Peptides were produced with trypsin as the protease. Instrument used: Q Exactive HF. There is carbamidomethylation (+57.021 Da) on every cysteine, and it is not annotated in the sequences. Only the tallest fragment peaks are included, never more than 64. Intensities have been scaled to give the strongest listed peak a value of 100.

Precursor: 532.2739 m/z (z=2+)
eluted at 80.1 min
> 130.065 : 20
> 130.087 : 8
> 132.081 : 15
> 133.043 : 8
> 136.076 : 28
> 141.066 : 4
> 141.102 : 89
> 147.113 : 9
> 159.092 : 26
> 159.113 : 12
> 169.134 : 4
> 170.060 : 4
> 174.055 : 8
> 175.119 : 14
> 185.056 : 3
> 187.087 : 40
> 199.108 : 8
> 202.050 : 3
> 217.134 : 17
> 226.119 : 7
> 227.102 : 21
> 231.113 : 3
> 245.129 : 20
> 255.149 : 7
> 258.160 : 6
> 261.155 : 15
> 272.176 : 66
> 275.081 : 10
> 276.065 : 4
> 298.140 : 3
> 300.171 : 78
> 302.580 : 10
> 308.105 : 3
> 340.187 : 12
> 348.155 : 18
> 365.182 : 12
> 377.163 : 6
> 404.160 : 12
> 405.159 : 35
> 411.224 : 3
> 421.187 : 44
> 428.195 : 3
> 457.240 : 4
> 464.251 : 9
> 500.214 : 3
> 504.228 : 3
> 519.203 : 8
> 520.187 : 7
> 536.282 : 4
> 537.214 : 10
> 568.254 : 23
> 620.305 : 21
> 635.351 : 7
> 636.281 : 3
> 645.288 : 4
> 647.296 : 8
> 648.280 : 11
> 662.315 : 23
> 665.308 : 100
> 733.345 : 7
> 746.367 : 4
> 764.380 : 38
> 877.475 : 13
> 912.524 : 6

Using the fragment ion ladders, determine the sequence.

The precursor m/z of 532.2739 at charge 2+ translates to a neutral mass of 1062.533 Da.

y ladder as read from the C-terminus, with water plus a proton (19.018) as the base:
y1 147.113: +128.095 = K
y2 261.155: +114.042 = N
y3 421.187: +160.032 = C(+57.02)
y4 568.254: +147.067 = F
y5 665.308: +97.054 = P
y6 764.380: +99.072 = V
Beyond the last y ion, up to the whole peptide (MH+): 299.16 = tentatively L/I + W, order unknown

That gives <299.16>VPFCNK; these steps do not settle the rest.

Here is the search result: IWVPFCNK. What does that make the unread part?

IW accounts for the 299.16 gap (calc. 299.163).
Total: 1062.532 Da calculated, 1062.533 Da from the precursor.

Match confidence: high
Identified fragments:
  130.087 y1-17
  133.043 C(cam) immonium
  147.113 y1
  159.092 W immonium
  217.134 int(PF-28)
  245.129 int(PF)
  261.155 y2
  272.176 a2
  275.081 int(CN)
  300.171 b2
  308.105 int(FC)
  404.160 y3-17
  405.159 int(PFC)
  421.187 y3
  504.228 int(VPFC)
  519.203 int(PFCN)
  568.254 y4
  648.280 y5-17
  665.308 y5
  764.380 y6